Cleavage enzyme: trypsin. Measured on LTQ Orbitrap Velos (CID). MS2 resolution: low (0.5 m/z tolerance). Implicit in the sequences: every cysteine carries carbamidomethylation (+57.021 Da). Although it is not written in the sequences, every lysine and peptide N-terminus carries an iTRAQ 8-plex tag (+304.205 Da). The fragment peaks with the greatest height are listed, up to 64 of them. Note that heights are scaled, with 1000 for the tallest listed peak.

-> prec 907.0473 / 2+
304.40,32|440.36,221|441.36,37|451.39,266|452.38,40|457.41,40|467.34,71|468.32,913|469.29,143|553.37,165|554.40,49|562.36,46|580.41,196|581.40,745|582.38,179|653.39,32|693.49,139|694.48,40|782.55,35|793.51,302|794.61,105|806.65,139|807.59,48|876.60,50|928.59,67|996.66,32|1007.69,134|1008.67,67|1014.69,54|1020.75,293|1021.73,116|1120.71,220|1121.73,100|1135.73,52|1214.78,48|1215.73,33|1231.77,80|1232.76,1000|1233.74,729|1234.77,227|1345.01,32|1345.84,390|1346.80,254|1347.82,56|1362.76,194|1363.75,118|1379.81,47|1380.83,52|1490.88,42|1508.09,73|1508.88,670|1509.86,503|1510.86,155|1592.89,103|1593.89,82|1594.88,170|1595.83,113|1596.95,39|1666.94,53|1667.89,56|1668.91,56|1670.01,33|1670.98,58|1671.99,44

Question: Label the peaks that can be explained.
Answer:
440.36: a1+
451.39: y1+
452.38: y1+ M+1
468.32: b1+
469.29: b1+ M+1
553.37: a2+
562.36: y2-H2O+
580.41: y2+
581.40: b2+
582.38: b2+ M+1
693.49: y3+
694.48: y3+ M+1
793.51: b4+
794.61: b4+ M+1
806.65: y4+
807.59: y4+ M+1
876.60: b5-H2O+
1007.69: b6+
1008.67: b6+ M+1
1020.75: y6+
1021.73: y6+ M+1
1120.71: b7+
1121.73: b7+ M+1
1135.73: y7+
1214.78: y8-H2O+
1232.76: y8+
1345.84: y9+
1346.80: y9+ M+1
1362.76: b9+
1363.75: b9+ M+1

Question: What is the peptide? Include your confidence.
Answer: YLPDTLLLEK (0.99)

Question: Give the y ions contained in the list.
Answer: y1, y2, y3, y4, y6, y7, y8 and y9.

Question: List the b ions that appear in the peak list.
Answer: b1, b2, b4, b6, b7 and b9.